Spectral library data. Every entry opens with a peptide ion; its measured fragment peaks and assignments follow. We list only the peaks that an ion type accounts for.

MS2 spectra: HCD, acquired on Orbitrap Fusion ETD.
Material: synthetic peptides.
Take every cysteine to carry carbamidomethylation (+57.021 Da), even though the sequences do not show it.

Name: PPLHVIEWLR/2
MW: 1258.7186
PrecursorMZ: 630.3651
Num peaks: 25
110.0712 23 imm. H
159.0911 12 imm. W
175.1187 31 y1
183.1486 19 internal-PL-CO
211.1441 16 internal-PL
251.1491 11 internal-LH
308.1962 18 b3
348.2029 6 internal-PLH
445.2568 27 b4
447.2694 5 internal-PLHV
474.2822 18 y3
476.7704 68 y7++
477.2783 7 y7++ isotope
533.3112 13 y8++
544.3256 16 b5
581.8403 100 y9++
603.3245 16 y4
716.4061 56 y5
786.4554 12 b7
815.4789 60 y6
952.5355 61 y7
972.5304 12 b8
1065.6086 29 y8
1162.6833 29 y9
1163.6727 12 y9 isotope
Confidence: secure, 99%